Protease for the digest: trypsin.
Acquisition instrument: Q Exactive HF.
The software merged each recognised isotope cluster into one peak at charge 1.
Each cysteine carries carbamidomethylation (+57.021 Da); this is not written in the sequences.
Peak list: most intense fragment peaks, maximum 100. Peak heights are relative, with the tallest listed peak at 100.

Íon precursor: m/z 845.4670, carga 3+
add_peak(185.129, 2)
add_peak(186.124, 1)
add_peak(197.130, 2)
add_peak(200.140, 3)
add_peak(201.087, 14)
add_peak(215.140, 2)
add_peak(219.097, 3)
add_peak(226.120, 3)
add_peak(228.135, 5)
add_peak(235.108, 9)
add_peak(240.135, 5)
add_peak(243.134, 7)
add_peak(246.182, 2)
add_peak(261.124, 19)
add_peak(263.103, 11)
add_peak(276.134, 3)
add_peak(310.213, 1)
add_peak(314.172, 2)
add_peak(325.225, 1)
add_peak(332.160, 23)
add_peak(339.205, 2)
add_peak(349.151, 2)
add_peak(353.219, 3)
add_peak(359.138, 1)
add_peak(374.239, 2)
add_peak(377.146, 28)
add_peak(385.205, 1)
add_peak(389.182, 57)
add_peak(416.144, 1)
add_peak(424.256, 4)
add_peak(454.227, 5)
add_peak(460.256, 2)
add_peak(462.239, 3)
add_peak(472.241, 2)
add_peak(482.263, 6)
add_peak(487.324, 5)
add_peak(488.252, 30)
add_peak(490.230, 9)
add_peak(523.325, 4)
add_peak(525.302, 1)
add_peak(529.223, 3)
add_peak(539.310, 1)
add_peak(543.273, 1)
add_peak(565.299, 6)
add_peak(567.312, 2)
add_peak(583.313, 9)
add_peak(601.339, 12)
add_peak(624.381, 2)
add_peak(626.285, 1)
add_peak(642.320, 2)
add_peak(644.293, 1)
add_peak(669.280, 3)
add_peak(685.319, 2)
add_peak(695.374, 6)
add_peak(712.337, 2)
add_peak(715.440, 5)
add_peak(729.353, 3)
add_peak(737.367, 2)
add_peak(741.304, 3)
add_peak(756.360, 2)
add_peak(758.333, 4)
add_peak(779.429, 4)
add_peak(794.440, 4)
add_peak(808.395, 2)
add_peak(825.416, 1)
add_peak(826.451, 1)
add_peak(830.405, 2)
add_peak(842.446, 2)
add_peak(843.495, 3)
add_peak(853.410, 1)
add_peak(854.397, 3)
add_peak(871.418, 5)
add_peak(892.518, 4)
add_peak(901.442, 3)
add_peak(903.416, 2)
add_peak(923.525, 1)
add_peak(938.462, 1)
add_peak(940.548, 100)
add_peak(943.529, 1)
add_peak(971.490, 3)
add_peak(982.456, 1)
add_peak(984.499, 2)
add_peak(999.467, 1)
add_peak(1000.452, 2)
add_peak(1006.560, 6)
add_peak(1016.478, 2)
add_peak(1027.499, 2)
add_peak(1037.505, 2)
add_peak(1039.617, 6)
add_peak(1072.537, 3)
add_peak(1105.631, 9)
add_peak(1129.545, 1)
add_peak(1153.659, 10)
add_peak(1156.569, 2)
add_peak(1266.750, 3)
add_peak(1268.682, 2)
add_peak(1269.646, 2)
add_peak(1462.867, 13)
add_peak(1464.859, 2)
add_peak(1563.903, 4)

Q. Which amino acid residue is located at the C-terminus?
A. Lysine [K].

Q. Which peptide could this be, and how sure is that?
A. DFNLPAALETPVLNVPQLDLQVK
P(correct): 99%

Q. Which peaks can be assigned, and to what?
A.
m/z 940.55: y_8
m/z 377.15: b_3
m/z 1462.87: y_13
m/z 263.10: b_2
m/z 1153.66: y_10
m/z 490.23: b_4
m/z 235.11: a_2
m/z 583.31: PAALET internal
m/z 695.37: PQLDLQ internal
m/z 1039.62: y_9
m/z 482.26: PAALE internal
m/z 715.44: y_6
m/z 487.32: y_4
m/z 454.23: PQLD internal
m/z 240.14: PAA internal
m/z 523.33: PVLNV internal
m/z 424.26: PVLN internal
m/z 1563.90: y_14
m/z 462.24: a_4
m/z 843.50: y_7
m/z 1072.54: b_10
m/z 729.35: b_7
m/z 1266.75: y_11
m/z 971.49: b_9
m/z 353.22: LPAA internal
m/z 567.31: PQLDL internal
m/z 349.15: a_3
m/z 314.17: ALE internal
m/z 842.45: b_8
m/z 339.21: PQL internal
m/z 712.34: b_7-17
m/z 246.18: y_2
m/z 374.24: y_3
m/z 359.14: b_3-18
m/z 923.53: y_8-17
m/z 825.42: b_8-17
m/z 310.21: PVL internal

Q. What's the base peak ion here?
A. At m/z 940.548 the ion is y_8, which denotes the last 8 residues (PQLDLQVK), charge 1+.

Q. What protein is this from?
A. Apolipoprotein Bb, tandem duplicate 1 isoform X1 (apobb.1, A0A8M2B7H0), residues 1251 to 1273.

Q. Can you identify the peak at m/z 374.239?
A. The ion observed at m/z 374.239 is y_3. It represents the last 3 residues (QVK), charge 1+.

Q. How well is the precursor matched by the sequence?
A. Referenced to the computed m/z of 845.4670, the error is 0.0 ppm.